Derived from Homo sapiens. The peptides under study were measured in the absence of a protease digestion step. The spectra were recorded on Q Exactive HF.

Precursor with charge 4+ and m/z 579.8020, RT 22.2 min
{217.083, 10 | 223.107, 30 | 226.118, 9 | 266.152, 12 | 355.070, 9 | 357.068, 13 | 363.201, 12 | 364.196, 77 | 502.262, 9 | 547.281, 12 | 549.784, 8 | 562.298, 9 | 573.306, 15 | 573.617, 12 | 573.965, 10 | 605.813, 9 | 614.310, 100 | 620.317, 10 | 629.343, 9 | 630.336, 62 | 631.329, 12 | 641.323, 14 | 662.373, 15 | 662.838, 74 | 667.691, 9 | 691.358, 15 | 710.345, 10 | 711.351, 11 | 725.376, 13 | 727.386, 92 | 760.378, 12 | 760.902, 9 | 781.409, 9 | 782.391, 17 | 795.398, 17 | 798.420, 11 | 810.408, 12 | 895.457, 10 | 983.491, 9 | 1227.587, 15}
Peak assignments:
573.306,y5
630.336,y6 +G
727.386,y7 +P
364.196,y7^2
798.420,y8 +A
895.457,y9 +P
549.784,b10^2
614.310,b11^2 +E
662.838,b12^2 +P
711.351,b13^2 +P
795.398,b15^2 +PA
710.345,y7-NH3
781.409,y8-NH3
363.201,b6-NH3^2
217.083,SE internal
226.118,APG internal
266.152,PPA internal
Rank 1: KVNPFRPGDSEPPPAPGAQRAQ
Confidence in the match: 90%
Elemental formula: C101H158N32O31; Mass error: +0.8 ppm; Matched intensity: 66%; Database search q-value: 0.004; Protein match: Zyxin (ZYX, Q15942); Measured neutral mass: 2315.179 Da; Stretches of unproven order: K1-S10, A18-Q22